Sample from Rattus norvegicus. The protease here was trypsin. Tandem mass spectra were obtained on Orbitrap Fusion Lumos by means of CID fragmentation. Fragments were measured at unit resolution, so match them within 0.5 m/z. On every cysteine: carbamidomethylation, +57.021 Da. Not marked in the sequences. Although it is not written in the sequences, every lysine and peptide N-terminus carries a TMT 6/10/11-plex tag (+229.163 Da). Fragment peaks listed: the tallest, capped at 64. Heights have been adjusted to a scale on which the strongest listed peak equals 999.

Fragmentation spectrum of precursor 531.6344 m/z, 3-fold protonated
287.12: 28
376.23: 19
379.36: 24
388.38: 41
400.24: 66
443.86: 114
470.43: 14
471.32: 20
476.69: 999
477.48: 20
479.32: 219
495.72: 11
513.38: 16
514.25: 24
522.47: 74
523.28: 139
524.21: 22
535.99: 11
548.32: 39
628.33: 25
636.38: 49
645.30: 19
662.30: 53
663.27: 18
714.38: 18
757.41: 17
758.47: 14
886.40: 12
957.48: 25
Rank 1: SDPVEEAIKF
How sure: 90%
Mods: only the fixed ones; Formula: C67[13C]8H119N13[15N]2O22; Calculated monoisotopic mass: 1591.8863 Da; Bonds covered: 6 of 9; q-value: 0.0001; From protein: Peroxisomal bifunctional enzyme (Ehhadh, P07896); Neutral mass: 1591.881 Da; Cleavage: one end was not made by the enzyme; Residues the ladder does not order: S1-V4
Identified fragments:
287.12: 28 <?>
376.23: 19 <?>
379.36: 24 <b5^2>
388.38: 41 <?>
400.24: 66 <?>
443.86: 114 <b6^2>
470.43: 14 <?>
471.32: 20 <?>
476.69: 999 <b9^3>
477.48: 20 <?>
479.32: 219 <b7^2>
495.72: 11 <?>
513.38: 16 <?>
514.25: 24 <?>
522.47: 74 <?>
523.28: 139 <y2>
524.21: 22 <y2 iso1>
535.99: 11 <?>
548.32: 39 <?>
628.33: 25 <b4>
636.38: 49 <y3>
645.30: 19 <?>
662.30: 53 <?>
663.27: 18 <?>
714.38: 18 <?>
757.41: 17 <b5>
758.47: 14 <?>
886.40: 12 <b6>
957.48: 25 <b7>